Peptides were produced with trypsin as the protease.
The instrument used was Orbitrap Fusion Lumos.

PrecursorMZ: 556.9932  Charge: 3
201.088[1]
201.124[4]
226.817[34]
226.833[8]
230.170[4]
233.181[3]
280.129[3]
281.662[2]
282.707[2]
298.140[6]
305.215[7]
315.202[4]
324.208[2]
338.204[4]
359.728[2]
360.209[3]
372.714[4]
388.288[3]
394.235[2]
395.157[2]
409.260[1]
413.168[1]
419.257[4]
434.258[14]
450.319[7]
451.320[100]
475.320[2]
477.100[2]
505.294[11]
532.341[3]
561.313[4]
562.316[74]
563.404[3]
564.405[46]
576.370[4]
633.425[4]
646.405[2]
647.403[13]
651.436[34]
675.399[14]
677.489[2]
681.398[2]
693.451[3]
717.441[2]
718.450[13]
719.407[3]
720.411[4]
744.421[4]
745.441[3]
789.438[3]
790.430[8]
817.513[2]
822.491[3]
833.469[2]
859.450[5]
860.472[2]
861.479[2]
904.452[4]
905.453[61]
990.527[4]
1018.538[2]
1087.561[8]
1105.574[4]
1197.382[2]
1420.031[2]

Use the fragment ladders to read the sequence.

With a charge of 3+, the precursor at m/z 556.9932 amounts to 1667.958 Da as a neutral molecule.

Start at 19.018 (water plus a proton) and follow the y series from the C-terminus:
y1 451.320: +432.302 = K(+304.21)
y2 564.405: +113.085 = L/I
y3 651.436: +87.031 = S
Final y -> MH+: 1017.53 = a gap of unknown composition

b series, read from the N-terminus, starting from a proton (1.007):
b1 434.258: +433.251 = E with the terminal +304.21
b2 505.294: +71.036 = A
b3 562.316: +57.022 = G
b4 675.399: +113.083 = L/I
b5 790.430: +115.031 = maybe D
b6 905.453: +115.023 = D
b7 1018.538: +113.085 = L/I
b8 1105.574: +87.036 = S
Spacing between the final b ion and MH+ minus water: 545.38 = tentatively K(+304.21) + L/I, order unknown

Sequence with mass gaps: [TMTpro]-EAGL(115.031 Da)DLSLK[TMTpro]. Any L could be I.

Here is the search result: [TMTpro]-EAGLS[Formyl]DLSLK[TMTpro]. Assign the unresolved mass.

- S[Formyl]: calculated 115.027, observed 115.031
Peptide mass: 1667.959 Da (calculated).

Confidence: fairly high
Peak identities: 451.32 y1; 564.41 y2; 282.71 y2++; 651.44 y3; 434.26 b1; 505.29 b2; 562.32 b3; 675.40 b4; 790.43 b5; 905.45 b6; 1018.54 b7; 1105.57 b8; 633.43 y3-H2O; 1087.56 b8-H2O; 647.40 a4; 201.12 LS internal; 305.22 cleaved tag